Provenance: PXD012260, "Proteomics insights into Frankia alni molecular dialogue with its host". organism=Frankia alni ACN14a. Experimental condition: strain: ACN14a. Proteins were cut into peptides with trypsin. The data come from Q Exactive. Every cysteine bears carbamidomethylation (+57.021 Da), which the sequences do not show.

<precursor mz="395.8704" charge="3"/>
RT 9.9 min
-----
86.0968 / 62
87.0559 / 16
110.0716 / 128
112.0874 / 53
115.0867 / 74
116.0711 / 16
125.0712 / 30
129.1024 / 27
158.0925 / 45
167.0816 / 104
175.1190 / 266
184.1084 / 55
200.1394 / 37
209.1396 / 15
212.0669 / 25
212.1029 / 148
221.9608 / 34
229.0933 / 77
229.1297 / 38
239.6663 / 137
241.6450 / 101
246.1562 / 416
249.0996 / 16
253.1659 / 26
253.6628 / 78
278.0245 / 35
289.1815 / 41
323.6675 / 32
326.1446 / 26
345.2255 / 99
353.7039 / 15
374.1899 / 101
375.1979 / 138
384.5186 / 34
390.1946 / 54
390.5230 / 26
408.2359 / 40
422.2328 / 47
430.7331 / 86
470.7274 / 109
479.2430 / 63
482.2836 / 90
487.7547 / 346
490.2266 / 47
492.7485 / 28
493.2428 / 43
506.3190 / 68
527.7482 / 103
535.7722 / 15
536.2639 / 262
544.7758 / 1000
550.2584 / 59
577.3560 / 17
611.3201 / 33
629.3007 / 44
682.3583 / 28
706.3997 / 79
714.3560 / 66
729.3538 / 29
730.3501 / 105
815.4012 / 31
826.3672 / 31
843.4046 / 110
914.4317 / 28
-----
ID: PNNLTRDEAR
Confidence: 99%
Modified residues: none
Matched intensity: 64%
Cleavages seen: 9 of 9
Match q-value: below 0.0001
Protein match: Aminopeptidase N (FRAAL1858, Q0RPM3)
Position in protein: 2-11
Organism: Frankia alni
Stretches of unproven order: none
What each peak is:
- y9²⁺, 544.7758
- y2, 246.1562
- y8²⁺, 487.7547
- y1, 175.1190
- y9-NH3²⁺, 536.2639
- b2, 212.1029
- y3, 375.1979
- b8²⁺, 470.7274
- y6-NH3, 730.3501
- y6²⁺, 374.1899
- y7²⁺, 430.7331
- internal NN, 229.0933
- y8-NH3²⁺, 479.2430
- imm. L/I, 86.0968
- a2, 184.1084
- precursor-NH3³⁺, 390.1946
- imm. R-NH3, 112.0874
- y4, 490.2266
- y1-NH3, 158.0925
- y5-NH3, 629.3007
- y2-NH3, 229.1297
- y5²⁺, 323.6675
- b3, 326.1446
- imm. N, 87.0559
- y9-H2O²⁺, 535.7722
Likely also present: LRVHAEHVAR (3+), giving y3 345.2255, y4 482.2836, b4 506.3190, b5 577.3560, y6 682.3583, b6 706.3997